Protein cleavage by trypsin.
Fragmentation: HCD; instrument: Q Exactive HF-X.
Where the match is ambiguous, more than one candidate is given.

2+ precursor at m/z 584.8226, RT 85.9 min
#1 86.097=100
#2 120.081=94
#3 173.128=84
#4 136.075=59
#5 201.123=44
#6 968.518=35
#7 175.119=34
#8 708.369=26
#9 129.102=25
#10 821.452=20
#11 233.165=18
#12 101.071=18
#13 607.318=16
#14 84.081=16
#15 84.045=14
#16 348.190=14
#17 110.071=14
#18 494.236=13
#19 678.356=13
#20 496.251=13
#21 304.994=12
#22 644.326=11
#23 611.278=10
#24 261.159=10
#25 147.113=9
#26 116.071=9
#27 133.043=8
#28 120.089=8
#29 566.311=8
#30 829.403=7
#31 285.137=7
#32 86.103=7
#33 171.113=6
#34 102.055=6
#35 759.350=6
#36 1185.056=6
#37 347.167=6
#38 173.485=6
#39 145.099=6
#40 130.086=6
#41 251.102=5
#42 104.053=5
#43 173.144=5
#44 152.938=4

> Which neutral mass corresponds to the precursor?
It comes to 1167.631 Da, via (m/z − 1.00728) × 2.

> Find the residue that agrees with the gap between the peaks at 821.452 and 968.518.
Taking the difference yields 147.066, in agreement with phenylalanine (F), residue mass 147.068.

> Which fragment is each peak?
175.12 y1+
347.17 y3+
494.24 y4+
607.32 y5+
708.37 y6+
821.45 y7+
968.52 y8+
201.12 b2+
348.19 b3+
173.13 a2+
233.17 internal FL-CO
261.16 internal FL
86.10 imm(L/I)
120.08 imm(F)

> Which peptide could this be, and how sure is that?
1. TVFLTLFGDR | 99%

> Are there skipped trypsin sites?
None.

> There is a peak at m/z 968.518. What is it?
m/z 968.518 = y8+; the last 8 residues (FLTLFGDR), charge 1+.

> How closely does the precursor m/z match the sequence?
Theory gives m/z 584.8217; the error is then +1.6 ppm.